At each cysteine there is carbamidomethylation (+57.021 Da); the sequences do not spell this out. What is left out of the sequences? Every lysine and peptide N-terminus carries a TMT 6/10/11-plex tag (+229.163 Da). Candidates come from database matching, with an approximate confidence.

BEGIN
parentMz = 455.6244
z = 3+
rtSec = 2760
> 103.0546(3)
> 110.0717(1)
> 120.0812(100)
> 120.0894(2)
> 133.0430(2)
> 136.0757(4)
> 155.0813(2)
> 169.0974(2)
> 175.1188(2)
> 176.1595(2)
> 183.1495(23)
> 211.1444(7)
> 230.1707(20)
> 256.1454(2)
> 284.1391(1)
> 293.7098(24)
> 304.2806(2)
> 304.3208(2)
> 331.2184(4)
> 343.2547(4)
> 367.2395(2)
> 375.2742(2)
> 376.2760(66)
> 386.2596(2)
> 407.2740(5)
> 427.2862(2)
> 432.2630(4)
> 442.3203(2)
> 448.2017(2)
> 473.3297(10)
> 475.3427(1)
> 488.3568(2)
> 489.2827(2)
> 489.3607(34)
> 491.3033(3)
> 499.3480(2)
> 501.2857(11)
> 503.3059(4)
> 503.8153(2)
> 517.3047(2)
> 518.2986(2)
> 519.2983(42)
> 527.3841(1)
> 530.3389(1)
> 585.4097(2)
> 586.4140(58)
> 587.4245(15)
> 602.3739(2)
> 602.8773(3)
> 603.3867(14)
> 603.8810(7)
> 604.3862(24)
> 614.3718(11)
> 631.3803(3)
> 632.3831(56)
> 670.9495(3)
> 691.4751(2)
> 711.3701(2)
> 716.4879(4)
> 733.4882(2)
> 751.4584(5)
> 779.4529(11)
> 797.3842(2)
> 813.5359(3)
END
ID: TTSLFPIK
Conf.: 0.99
Formula: C59[13C]8H111N11[15N]2O16
Theoretical neutral mass: 1363.8481 Da
Explained intensity: 79%
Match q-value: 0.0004
From protein: Sorting nexin-1 (Snx1, Q99N27)
Residues: 62-69
Species: Rattus norvegicus
Measured neutral mass: 1363.851 Da
Order not fixed by the main ion series: none
Interpreted peaks:
y1 376.2760
y2 489.3607
y3 586.4140
y3(2+) 293.7098
y4 733.4882
b1 331.2184
b2 432.2630
b3 519.2983
b4 632.3831
b5 779.4529
b3-H2O 501.2857
b4-H2O 614.3718
a3 491.3033
a4 604.3862
a5 751.4584
int. PI-CO 183.1495
int. PI 211.1444
Imm-F 120.0812
tag ion 230.1707

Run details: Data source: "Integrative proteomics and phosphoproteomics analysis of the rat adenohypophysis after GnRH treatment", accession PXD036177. Sampled organism(s): Rattus norvegicus. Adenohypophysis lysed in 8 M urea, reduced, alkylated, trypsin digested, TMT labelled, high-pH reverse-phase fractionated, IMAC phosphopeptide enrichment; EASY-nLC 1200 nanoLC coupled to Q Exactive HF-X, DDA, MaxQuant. The sample: material: adenohypophysis; multiplexed conditions: negative control and GnRH (gonadorelin) treated. Digestion was done with trypsin. Precursor fragmentation: HCD.